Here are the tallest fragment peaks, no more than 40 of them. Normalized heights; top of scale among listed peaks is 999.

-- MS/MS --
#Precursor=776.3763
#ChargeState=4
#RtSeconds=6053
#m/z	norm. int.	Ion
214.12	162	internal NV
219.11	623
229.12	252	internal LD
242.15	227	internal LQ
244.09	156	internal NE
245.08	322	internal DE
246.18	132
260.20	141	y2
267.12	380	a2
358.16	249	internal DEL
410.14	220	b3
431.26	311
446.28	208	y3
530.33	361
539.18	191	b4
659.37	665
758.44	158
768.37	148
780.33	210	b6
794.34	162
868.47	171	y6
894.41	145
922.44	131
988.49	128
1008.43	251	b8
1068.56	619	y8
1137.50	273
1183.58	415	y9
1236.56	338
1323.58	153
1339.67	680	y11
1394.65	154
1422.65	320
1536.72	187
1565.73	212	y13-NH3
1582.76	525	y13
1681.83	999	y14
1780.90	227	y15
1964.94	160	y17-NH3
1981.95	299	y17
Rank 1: YMDELQLDLSNVVNEGVDAEREHWLK, 0.99
Modified residues: none
Chemical formula: C135H208N36O46S
Theoretical neutral mass: 3101.4764 Da
Explained intensity: 62%
Protein match: Putative cysteine ligase BshC (bshC, A0A0B6AJI1)

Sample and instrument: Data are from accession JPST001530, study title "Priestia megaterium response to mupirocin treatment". This sample is of Priestia megaterium NBRC 15308 = ATCC 14581 origin. The sample: strain: NBRC 15308 (ATCC 14581). Peptides were generated by digestion with trypsin. Instrument used: Q Exactive.